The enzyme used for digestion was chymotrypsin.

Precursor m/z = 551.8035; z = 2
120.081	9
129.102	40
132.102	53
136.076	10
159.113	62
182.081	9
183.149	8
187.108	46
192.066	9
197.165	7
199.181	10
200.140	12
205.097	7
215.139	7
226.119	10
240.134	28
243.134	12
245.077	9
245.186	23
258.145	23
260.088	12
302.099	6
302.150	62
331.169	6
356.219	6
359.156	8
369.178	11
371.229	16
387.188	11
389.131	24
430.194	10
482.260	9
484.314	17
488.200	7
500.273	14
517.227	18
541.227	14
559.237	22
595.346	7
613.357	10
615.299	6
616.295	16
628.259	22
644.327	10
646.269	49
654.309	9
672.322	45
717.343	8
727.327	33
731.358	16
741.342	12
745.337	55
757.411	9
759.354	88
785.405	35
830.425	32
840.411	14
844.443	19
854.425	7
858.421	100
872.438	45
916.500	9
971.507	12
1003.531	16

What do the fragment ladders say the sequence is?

Precursor m/z = 551.8035, charge = 2+, neutral mass = 1101.592 Da.

From a start of water plus a proton (19.018), the y ions read from the C-terminal end:
y1 132.102: +113.084 = L/I
y2 245.186: +113.084 = L/I
y ion 916.500: +671.314 = a gap, left open
y ion 1003.531: +87.031 = S
Subtracting the last y ion from MH+: 99.07 = V

b ions: N-terminus first, starting mass one proton (1.007):
b2 187.108: +186.101 = maybe S + V; order not shown
b4 359.156: +172.048 = maybe D + G; order not shown
b5 488.200: +129.044 = E
b6 616.295: +128.095 = K
b7 745.337: +129.042 = E
b8 858.421: +113.084 = L/I
b9 971.507: +113.086 = L/I
Remainder from the last b ion to MH+ minus water: 113.08 = L/I

The steps fix VS<172.048>EKELLL, where a mass stands for residues that they leave open. Leu and Ile weigh the same, so both are written L.

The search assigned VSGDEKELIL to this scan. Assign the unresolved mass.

172.048 Da is GD, whose residues add up to 172.048.
The whole peptide comes to 1101.592 Da, against 1101.592 measured.

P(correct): 99%
What each peak is: 132.102 y1, 245.186 y2, 916.500 y8, 1003.531 y9, 187.108 b2, 359.156 b4, 488.200 b5, 616.295 b6, 745.337 b7, 858.421 b8, 971.507 b9, 226.119 b3-18, 727.327 b7-18, 840.411 b8-18, 159.113 a2, 717.343 a7, 830.425 a8, 260.088 int. SGD, 302.099 int. GDE, 356.219 int. ELI, 369.178 int. EKE-18, 371.229 int. KEL, 387.188 int. EKE, 389.131 int. SGDE, 430.194 int. GDEK, 484.314 int. KELI, 500.273 int. EKEL